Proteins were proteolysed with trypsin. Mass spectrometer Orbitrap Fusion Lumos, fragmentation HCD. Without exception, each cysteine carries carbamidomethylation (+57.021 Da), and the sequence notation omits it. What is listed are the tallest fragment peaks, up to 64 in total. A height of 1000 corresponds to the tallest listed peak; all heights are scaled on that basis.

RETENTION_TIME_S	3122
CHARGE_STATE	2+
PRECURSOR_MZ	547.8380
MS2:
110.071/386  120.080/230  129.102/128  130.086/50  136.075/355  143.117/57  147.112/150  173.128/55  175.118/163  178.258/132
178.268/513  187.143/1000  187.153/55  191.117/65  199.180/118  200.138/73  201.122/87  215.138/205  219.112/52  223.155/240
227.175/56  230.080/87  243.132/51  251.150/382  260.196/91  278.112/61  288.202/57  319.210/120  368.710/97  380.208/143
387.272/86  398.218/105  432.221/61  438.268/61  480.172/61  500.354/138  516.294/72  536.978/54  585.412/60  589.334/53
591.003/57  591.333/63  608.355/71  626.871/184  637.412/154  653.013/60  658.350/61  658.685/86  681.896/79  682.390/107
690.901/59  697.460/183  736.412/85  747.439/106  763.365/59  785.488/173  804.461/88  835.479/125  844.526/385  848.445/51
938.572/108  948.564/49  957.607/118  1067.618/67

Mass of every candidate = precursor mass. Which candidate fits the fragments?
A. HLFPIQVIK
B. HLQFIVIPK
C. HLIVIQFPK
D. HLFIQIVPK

(A)

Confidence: near certain, 99%
Fragment matches:
y1: 147.112
y2: 260.196
y6: 697.460
y7: 844.526
y8: 957.607
b2: 251.150
b3: 398.218
b5: 608.355
b6: 736.412
b6²⁺: 368.710
b7: 835.479
b8: 948.564
y1-H2O: 129.102
y1-NH3: 130.086
b3-H2O: 380.208
a2: 223.155
internal PIQV: 438.268
Imm-H: 110.071
Imm-F: 120.080